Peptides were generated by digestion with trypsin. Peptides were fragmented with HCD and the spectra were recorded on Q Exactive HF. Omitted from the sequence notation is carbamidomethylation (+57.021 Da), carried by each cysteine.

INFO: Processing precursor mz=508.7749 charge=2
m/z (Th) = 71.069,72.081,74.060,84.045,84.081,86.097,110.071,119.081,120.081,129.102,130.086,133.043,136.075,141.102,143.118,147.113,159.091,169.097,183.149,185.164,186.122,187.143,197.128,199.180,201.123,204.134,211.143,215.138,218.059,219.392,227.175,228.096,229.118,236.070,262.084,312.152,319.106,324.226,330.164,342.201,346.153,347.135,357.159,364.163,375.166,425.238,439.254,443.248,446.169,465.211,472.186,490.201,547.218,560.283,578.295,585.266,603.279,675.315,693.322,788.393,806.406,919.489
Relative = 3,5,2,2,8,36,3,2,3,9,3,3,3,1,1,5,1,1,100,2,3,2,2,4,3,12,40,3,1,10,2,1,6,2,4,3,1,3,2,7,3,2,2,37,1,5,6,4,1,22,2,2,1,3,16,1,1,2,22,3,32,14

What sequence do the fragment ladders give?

Given a precursor m/z of 508.7749 and a charge of 2+, the neutral mass equals 1015.535 Da.

Reading from the C-terminal end, the y series starts at water plus a proton (19.018):
y1 147.113: +128.095 = K
y2 204.134: +57.021 = G
y3 364.163: +160.029 = C(+57.02)
y4 465.211: +101.048 = T
y5 578.295: +113.084 = L/I
y6 693.322: +115.027 = D
y7 806.406: +113.084 = L/I
y8 919.489: +113.083 = L/I
Mass difference, last y ion to MH+: 97.05 = P

b series | from N-terminus | start H+ (1.007):
b2 211.143: +210.136 = a gap (could be L/I + P, in either order)
b3 324.226: +113.083 = L/I
b4 439.254: +115.028 = D

Peptide: PLLDLTCGK | calculated mass: 1015.537 Da. The steps do not tell L from I, so the letters chosen there are not shown by the ladders.

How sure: 99%
Identified fragments:
mz,ion
147.113,y1
204.134,y2
364.163,y3
465.211,y4
578.295,y5
693.322,y6
806.406,y7
919.489,y8
211.143,b2
324.226,b3
439.254,b4
129.102,y1-H2O
130.086,y1-NH3
186.122,y2-H2O
346.153,y3-H2O
347.135,y3-NH3
560.283,y5-H2O
675.315,y6-H2O
788.393,y7-H2O
183.149,a2
187.143,LT-CO internal
197.128,LT-H2O internal
199.180,LL-CO internal
201.123,LD-CO internal
215.138,LT internal
218.059,CG internal
227.175,LL internal
229.118,LD internal
262.084,TC internal
312.152,DLT-H2O internal
319.106,TCG internal
330.164,DLT internal
342.201,LLD internal
357.159,LTC-H2O internal
375.166,LTC internal
443.248,LDLT internal
74.060,T immonium
84.081,K-NH3 immonium
86.097,L/I immonium
133.043,C(cam) immonium